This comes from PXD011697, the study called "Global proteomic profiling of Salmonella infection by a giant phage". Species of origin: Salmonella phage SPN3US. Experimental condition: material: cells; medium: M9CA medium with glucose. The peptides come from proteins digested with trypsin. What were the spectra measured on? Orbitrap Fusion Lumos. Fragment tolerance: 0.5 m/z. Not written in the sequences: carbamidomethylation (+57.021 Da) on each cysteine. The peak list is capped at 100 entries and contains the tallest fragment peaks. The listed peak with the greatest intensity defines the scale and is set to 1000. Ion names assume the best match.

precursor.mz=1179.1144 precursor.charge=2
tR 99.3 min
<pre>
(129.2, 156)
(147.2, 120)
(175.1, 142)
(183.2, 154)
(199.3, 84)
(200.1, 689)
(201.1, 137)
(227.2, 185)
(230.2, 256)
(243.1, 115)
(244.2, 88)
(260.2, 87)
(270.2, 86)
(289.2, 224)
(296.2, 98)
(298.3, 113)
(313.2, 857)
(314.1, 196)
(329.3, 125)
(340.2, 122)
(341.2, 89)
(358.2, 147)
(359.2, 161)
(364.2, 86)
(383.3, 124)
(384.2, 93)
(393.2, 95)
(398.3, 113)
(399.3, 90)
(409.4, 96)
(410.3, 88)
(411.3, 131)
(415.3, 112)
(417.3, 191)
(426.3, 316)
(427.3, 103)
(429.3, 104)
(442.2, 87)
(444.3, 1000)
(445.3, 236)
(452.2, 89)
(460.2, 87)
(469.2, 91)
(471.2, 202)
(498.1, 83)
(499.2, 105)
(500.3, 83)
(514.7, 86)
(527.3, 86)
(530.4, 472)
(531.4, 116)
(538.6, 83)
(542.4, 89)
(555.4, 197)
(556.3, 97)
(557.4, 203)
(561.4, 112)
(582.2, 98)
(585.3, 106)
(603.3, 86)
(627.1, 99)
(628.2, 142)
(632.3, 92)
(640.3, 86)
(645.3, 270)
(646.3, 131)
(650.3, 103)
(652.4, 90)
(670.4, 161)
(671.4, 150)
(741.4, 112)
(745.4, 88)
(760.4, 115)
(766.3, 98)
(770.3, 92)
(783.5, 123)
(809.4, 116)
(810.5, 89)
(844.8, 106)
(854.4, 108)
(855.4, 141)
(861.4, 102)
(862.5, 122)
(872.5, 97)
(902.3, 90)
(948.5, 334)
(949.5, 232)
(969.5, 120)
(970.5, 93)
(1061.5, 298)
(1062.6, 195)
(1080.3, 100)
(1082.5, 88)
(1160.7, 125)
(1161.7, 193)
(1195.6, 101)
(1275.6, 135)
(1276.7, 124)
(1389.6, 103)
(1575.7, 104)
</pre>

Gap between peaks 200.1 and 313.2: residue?
With a residue mass of 113.1, leucine or isoleucine (L/I) matches the gap of 113.1.

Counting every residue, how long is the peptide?
Residues: 21.

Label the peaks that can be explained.
175.1: y1 +R; 289.2: y2 +N; 417.3: y3 +K; 530.4: y4 +L; 645.3: y5 +D; 760.4: y6 +D; 861.4: y7 +T; 948.5: y8 +S; 1061.5: y9 +L; 1160.7: y10 +V; 1275.6: y11 +D; 200.1: b2 +AQ; 313.2: b3 +L; 426.3: b4 +L; 555.4: b5 +E; 670.4: b6 +D; 783.5: b7 +L; 854.4: b8 +A; 969.5: b9 +D; 1082.5: b10 +L; 183.2: b2-17; 296.2: b3-17; 409.4: b4-17; 652.4: b6-18; 398.3: a4; 527.3: a5; 427.3: b4 isotope; 531.4: y4 isotope; 556.3: b5 isotope; 646.3: y5 isotope; 949.5: y8 isotope; 970.5: b9 isotope; 1062.6: y9 isotope; 1276.7: y11 isotope

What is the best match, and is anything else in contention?
  AQLLEDLADLDVLSTDDLKNR (confidence 0.99)

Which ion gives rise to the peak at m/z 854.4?
The peak at m/z 854.4 comes from b8, that is, the first 8 residues (AQLLEDLA), charge 1+.

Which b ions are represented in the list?
b2, b3, b4, b5, b6, b7, b8, b9 and b10.

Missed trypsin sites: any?
After K19; 1 in total.

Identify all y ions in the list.
y1, y2, y3, y4, y5, y6, y7, y8, y9, y10 and y11.